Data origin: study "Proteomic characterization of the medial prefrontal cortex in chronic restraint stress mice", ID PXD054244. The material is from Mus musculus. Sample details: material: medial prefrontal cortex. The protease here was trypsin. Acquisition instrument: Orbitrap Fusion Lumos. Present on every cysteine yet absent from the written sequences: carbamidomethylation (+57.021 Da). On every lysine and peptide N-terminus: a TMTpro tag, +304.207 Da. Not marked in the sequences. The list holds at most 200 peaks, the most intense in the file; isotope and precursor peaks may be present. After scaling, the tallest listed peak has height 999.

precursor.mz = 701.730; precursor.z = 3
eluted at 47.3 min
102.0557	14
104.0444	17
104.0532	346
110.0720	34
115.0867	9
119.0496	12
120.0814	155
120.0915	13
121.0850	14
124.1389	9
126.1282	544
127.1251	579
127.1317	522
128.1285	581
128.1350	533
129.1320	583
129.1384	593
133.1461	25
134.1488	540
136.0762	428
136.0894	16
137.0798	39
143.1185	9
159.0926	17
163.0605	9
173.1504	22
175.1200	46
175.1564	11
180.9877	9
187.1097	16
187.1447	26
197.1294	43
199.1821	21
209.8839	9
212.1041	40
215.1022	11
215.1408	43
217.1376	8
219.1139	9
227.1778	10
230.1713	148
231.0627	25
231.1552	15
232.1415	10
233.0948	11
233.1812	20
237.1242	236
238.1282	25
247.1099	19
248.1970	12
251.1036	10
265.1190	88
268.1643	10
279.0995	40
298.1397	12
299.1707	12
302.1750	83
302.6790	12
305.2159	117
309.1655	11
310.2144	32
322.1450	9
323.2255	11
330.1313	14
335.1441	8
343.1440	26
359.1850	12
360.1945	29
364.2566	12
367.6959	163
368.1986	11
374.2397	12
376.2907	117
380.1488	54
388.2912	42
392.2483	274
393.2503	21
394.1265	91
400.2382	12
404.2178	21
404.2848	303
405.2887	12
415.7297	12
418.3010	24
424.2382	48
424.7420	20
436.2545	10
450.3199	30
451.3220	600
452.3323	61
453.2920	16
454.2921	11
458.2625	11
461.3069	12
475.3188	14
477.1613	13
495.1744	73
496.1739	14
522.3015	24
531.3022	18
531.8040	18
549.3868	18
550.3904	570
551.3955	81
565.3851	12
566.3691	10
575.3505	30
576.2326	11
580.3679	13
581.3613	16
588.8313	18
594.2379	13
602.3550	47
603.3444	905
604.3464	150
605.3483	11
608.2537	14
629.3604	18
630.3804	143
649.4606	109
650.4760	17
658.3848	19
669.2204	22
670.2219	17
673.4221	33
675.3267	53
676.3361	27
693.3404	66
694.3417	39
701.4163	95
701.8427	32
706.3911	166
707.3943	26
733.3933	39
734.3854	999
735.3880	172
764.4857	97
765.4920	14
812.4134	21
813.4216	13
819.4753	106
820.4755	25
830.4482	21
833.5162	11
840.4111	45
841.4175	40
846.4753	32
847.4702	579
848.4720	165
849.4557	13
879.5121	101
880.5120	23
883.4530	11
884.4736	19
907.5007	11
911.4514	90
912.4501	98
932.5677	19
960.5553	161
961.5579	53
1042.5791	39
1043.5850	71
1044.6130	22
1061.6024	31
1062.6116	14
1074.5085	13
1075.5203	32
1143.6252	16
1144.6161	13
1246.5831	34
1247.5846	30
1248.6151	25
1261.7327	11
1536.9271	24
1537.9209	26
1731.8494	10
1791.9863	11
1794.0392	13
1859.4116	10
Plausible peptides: {"SPNMLITYDDVVK": 0.99}
Chemical formula: C82[13C]14H157N17[15N]4O28S; Calculated mass: 2102.1579 Da; Share of listed intensity explained: 78%; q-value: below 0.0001; From protein: Mitogen-activated protein kinase kinase kinase 12 (Map3k12, Q60700); Species: Mus musculus; Precursor neutral mass: 2102.168 Da; Residues the ladder does not order: P2-N3
Fragment annotation: b4 734.3854, b3 603.3444, y1 451.3220, reporter 129.1384, reporter 129.1320, reporter 128.1285, reporter 127.1251, b5 847.4702, y2 550.3904, reporter 126.1282, reporter 134.1488, reporter 128.1350, reporter 127.1317, imm Y 136.0762, imm M 104.0532, b1 392.2483, internal TY-28 237.1242, b4 isotope 735.3880, a4 706.3911, b5 isotope 848.4720, b6 960.5553, b3 isotope 604.3464, tag ion 305.2159, y3 649.4606, a5 819.4753, y5 879.5121, y4 764.4857, internal YDD 394.1265, internal TY 265.1190, y2 isotope 551.3955, internal TYDD 495.1744, b7-18 1043.5850, internal TYD 380.1488, b6 isotope 961.5579, internal IT 215.1408, internal IT-18 197.1294, internal PN 212.1041, internal YD 279.0995, y6 1042.5791, imm Y isotope 137.0798, b7 1061.6024, a3 575.3505, internal IT-28 187.1447, internal PNM 343.1440, a4 isotope 707.3943, reporter 133.1461, internal DD 231.0627, internal TY-28 isotope 238.1282, a5 isotope 820.4755, y5 isotope 880.5120, internal LI-28 199.1821, b1 isotope 393.2503, b5-17 830.4482, internal TY-18 247.1099, internal DV-28 187.1097, y7 1143.6252, y4 isotope 765.4920, internal DDV 330.1313, internal TYDD isotope 496.1739, b7 isotope 1062.6116, a1 364.2566, a2 461.3069, b3 2nd isotope 605.3483, internal DV 215.1022, internal LI 227.1778, internal YD-28 251.1036